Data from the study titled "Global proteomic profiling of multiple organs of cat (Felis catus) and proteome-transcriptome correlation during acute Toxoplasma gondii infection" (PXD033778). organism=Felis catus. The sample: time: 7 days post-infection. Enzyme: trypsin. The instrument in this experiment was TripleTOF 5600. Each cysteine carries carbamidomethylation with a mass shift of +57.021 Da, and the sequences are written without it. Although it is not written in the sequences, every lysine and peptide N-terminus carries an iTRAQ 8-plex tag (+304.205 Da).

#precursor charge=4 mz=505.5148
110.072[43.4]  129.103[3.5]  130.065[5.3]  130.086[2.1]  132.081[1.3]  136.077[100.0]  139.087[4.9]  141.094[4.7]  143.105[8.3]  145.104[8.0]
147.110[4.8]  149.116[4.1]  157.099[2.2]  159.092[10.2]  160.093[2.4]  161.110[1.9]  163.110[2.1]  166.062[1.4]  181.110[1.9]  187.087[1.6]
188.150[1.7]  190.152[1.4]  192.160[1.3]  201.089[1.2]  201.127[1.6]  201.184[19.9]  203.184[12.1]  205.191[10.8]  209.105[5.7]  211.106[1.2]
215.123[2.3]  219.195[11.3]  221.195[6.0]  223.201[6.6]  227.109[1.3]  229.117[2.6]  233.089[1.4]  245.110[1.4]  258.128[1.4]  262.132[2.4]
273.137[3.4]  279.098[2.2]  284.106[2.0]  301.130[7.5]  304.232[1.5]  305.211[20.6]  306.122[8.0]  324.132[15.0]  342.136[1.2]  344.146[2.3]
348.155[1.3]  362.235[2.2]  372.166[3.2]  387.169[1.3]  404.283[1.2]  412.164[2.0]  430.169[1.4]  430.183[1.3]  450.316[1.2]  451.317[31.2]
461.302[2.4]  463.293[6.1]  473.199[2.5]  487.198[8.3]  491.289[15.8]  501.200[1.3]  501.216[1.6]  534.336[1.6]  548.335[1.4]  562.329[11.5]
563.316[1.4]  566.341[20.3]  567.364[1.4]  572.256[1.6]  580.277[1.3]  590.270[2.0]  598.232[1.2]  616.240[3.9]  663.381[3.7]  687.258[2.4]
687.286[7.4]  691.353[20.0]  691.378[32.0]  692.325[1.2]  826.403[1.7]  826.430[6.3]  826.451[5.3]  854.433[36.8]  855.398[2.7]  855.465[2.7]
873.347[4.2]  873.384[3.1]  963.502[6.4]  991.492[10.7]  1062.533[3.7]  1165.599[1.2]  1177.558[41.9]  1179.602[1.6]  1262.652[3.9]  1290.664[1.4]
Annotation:
- imm(Y), 136.077
- imm(H), 110.072
- b7, 1177.558
- b4, 854.433
- b3, 691.378
- y1, 451.317
- intact tag, 305.211
- y2, 566.341
- b1, 491.289
- int HAD, 324.132
- b2, 562.329
- b5, 991.492
- imm(W), 159.092
- int YH, 301.130
- a5, 963.502
- a1, 463.293
- int HA, 209.105
- a8, 1262.652
- a3, 663.381
- b6, 1062.533
- int YHA, 372.166
- int DI, 229.117
- int YD, 279.098
- int EYH-H2O, 412.164
- int HA-CO, 181.110
- a2, 534.336
- b8, 1290.664
- y2-H2O, 548.335
- int EYH, 430.169
- b7-H2O^2, 580.277
- y7, 1165.599
Best match: WAEYHADIYDK
Estimated confidence: near certain
Other possibilities: n/a
Modified residues: only the fixed ones | Monoisotopic mass: 2018.0359 Da | Bonds covered: 10 of 10 | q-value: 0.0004 | Protein match: 14 kDa phosphohistidine phosphatase (PHPT1, A0ABI8AJE9) | Location: 49-59 | Taxon: Felis catus | Precursor neutral mass: 2018.030 Da | Stretches of unproven order: none